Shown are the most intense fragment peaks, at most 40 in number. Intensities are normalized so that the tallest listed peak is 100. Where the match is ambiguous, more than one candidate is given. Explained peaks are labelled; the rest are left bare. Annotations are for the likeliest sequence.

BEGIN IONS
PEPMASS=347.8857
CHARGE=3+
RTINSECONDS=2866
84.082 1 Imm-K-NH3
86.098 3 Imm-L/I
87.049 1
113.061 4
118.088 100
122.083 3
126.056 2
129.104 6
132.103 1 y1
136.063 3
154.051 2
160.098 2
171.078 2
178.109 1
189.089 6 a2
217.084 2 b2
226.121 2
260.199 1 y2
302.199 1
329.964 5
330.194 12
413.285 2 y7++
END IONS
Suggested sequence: SEPQKVIKL - 0.90
Modifications: none
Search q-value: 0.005
From protein: Rho guanine nucleotide exchange factor 10 (ARHGEF10, O15013)
Protein positions: 1057-1065
Organism: Homo sapiens
Residues the ladder does not order: S1-E2, P3-I7

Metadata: Organism(s): Homo sapiens. Sample conditions: strain: HAP1; material: cultured cells; extract: HLA class I immunopeptides (W6/32 immunoprecipitation). Digestion enzyme: none used. Instrument used: Q Exactive HF. Fragmentation used: HCD.